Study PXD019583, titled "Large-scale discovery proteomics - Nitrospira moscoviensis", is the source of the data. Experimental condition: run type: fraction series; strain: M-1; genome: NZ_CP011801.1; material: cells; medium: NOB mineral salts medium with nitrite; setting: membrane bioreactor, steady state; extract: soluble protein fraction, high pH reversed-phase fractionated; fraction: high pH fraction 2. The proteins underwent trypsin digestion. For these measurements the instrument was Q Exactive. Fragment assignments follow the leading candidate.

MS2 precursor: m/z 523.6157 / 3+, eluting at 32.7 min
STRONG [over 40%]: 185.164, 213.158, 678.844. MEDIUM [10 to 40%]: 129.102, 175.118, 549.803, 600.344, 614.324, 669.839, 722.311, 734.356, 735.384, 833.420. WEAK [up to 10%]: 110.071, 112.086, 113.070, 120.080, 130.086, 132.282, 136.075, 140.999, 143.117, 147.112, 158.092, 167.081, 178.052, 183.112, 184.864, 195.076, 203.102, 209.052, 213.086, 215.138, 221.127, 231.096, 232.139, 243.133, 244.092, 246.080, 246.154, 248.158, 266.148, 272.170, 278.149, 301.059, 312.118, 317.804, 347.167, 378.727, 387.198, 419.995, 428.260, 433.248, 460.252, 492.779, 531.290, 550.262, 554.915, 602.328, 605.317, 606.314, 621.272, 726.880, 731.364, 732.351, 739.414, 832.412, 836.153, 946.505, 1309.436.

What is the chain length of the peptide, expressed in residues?
It has 14 residues.

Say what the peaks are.
175.118: y1 +R; 600.344: y6; 378.727: y7^2+ +R; 428.260: y8^2+ +V; 492.779: y9^2+ +E; 549.803: y10^2+ +N; 614.324: y11^2+ +E; 678.844: y12^2+ +E; 735.384: y13^2+ +L; 213.158: b2 +VL; 158.092: y1-17; 739.414: y7-17; 605.317: y11-18^2+; 669.839: y12-18^2+; 726.880: y13-17^2+; 185.164: a2; 215.138: internal-LE-28; 243.133: internal-LE; 244.092: internal-EN; 112.086: Imm-R-17

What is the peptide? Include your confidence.
VLEENEVRPIGGTR (prob. 0.99)

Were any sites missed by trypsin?
No missed sites.

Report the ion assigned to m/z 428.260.
That's y8^2+ at m/z 428.260, in other words the last 8 residues (VRPIGGTR), charge 2+.

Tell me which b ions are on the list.
b2.

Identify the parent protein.
Sigma54 dependent transcriptional regulator (NITMOv2_4035, A0A0K2GHV0), residues 281 to 294.